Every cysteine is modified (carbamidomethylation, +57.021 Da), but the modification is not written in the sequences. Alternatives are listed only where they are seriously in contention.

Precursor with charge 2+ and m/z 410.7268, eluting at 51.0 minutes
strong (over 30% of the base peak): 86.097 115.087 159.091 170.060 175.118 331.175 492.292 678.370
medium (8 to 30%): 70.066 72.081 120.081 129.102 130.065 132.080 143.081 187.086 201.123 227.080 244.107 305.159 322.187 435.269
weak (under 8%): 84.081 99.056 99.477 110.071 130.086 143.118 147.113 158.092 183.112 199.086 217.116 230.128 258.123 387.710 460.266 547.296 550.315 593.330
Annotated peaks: y1 at 175.118; y2 at 322.187; y3 at 435.269; y4 at 492.292; y5 at 678.370; b2 at 143.081; y1-NH3 at 158.092; y2-NH3 at 305.159; y5-NH3²⁺ at 331.175; a2 at 115.087; internal-AW-CO at 230.128; internal-WG at 244.107; internal-AW at 258.123; immonium L/I at 86.097; immonium F at 120.081; immonium W at 159.091
Best candidate: AAWGLFR, probability 99%
Mods: none
Elemental formula: C40H57N11O8
Precursor error: -0.1 ppm
Share of listed intensity explained: 68%
Backbone bonds with an ion: 5 of 6
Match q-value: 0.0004
Observed mass: 819.439 Da
Stretches of unproven order: none

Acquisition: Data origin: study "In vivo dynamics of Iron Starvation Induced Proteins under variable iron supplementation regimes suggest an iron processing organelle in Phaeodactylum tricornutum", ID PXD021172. Taxonomy: Phaeodactylum tricornutum. Recorded for this sample: material: cells. The peptides result from digestion with trypsin. Instrument of acquisition: Q Exactive Plus.